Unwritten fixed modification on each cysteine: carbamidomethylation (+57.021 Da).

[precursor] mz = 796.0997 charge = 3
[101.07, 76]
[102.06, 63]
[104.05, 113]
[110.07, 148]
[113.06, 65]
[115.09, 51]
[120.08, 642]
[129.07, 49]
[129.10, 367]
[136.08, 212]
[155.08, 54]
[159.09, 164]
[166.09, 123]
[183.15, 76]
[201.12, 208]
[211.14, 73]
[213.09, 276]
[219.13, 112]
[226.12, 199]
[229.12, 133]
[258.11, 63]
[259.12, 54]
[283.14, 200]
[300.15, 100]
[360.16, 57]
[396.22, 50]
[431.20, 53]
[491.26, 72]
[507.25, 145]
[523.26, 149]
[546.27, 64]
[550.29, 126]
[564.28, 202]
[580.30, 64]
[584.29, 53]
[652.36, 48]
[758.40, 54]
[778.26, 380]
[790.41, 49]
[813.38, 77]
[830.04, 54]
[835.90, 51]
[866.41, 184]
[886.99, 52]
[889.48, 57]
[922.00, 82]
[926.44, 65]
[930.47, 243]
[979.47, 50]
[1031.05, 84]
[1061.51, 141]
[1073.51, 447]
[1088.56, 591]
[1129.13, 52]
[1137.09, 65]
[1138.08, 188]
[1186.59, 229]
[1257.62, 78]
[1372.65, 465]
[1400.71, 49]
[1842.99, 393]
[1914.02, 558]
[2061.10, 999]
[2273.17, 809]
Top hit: IPDFAANTRLLIMSFGRFGIF
Estimated confidence: 90%
Chemical formula: C113H172N28O27S; Calculated monoisotopic mass: 2385.2667 Da; Mass error: +4.4 ppm; Intensity explained: 49%; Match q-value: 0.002; Protein match: Lacrein (Gm1553, Q66VB7); Location: 50-70; Protein's organism: Mus musculus
Matched peaks:
y18: 2061.10
y20: 2273.17
Imm-F: 120.08
y19^2: 1088.56
y17: 1914.02
y16: 1842.99
int PD: 213.09
y8: 930.47
y9: 1061.51
b10^2: 550.29
y1: 166.09
Imm-M: 104.05
y18^2: 1031.05
y16^2: 922.00
a2: 183.15
b2: 211.14
y20^2: 1137.09
int PDF: 360.16
parent-NH3^3: 790.41

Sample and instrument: The sample was taken from Mus musculus. The study asks whether raised plasma GLP-1 and PYY after bariatric surgery come from changes in gut hormone production. Peptides were profiled in stomach, intestinal regions and pancreas of mice after vertical sleeve gastrectomy or sham surgery. Sample conditions: extract: 80% acetonitrile supernatant, HLB solid phase extraction, reduced and alkylated peptides. A protease was not used on the sample before the peptides were measured. Mass spectrometer: Q Exactive.